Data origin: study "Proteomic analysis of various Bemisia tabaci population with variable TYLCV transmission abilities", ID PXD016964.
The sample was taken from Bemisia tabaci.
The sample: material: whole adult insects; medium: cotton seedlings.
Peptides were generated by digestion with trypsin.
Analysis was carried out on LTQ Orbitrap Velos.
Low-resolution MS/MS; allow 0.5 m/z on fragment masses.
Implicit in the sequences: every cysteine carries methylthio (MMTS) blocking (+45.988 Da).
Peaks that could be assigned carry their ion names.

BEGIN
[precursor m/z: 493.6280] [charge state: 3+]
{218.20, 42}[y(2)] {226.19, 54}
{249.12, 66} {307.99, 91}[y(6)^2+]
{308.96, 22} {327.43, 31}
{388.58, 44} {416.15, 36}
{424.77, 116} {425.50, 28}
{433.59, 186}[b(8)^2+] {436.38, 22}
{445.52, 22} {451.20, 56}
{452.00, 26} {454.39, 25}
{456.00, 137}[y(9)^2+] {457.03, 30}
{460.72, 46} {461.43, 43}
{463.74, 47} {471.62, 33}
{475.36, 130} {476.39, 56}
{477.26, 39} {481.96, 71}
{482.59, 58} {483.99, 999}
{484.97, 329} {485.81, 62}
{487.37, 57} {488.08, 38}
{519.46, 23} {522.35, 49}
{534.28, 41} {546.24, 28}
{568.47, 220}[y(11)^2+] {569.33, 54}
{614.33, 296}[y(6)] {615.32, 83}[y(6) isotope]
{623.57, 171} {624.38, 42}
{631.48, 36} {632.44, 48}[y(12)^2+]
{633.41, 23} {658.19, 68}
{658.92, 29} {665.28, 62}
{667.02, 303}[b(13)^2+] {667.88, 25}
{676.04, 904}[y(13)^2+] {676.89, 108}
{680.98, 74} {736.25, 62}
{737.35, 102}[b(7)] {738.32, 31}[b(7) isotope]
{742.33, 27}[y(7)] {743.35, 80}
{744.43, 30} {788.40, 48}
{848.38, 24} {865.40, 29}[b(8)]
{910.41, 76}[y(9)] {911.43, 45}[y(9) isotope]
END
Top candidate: KSQPKPAKPEVAAK (secure)
Molecular formula: C66H115N19O19
Precursor error: +0.3 ppm
Bond coverage: 8 of 13
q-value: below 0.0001
Order not fixed by the main ion series: P4-K5, P6-A7, P9-A12